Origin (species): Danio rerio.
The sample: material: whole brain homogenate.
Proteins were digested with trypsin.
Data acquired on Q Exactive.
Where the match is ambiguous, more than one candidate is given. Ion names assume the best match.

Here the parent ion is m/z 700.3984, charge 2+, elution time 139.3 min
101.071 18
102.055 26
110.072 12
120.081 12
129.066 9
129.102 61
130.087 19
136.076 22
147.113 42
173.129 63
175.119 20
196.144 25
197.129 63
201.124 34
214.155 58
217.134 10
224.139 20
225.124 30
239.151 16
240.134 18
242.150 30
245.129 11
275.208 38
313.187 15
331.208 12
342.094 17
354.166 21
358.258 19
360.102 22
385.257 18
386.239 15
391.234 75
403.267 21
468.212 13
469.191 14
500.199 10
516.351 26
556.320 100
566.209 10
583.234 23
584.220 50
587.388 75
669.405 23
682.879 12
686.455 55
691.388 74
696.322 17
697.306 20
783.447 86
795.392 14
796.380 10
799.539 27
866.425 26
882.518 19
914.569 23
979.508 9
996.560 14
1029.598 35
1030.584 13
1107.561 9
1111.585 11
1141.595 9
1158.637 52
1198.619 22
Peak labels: {"147.113": "y1", "275.208": "y2", "403.267": "y3", "516.351": "y4", "587.388": "y5", "686.455": "y6", "799.539": "y7", "914.569": "y8", "1029.598": "y9", "1158.637": "y10", "242.150": "b2", "129.102": "y1-H2O", "130.087": "y1-NH3", "385.257": "y3-H2O", "386.239": "y3-NH3", "224.139": "b2-H2O", "225.124": "b2-NH3", "354.166": "b3-NH3", "468.212": "b4-H2O", "469.191": "b4-NH3", "583.234": "b5-H2O", "584.220": "b5-NH3", "696.322": "b6-H2O", "697.306": "b6-NH3", "795.392": "b7-H2O", "796.380": "b7-NH3", "866.425": "b8-H2O", "979.508": "b9-H2O", "1107.561": "b10-H2O", "101.071": "a1", "214.155": "a2", "691.388": "precursor-H2O^2+", "313.187": "int ALQ", "342.094": "int EDD-H2O", "360.102": "int EDD", "102.055": "Imm-E"}
Potential peptides:
  QLEDDLVALQKK, 90%
Intensity explained: 58%
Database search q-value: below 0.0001
Source protein: Tropomyosin alpha-1 chain (tpma, P13104)
Location: 38-49
Protein's organism: Danio rerio
Likely also present: SLSDNVNLPQGVR (2+), giving y1 175.119, b2 201.124, y3 331.208, y5 556.320, y6 669.405, y7 783.447, y8 882.518, y9 996.560, y10 1111.585, y11 1198.619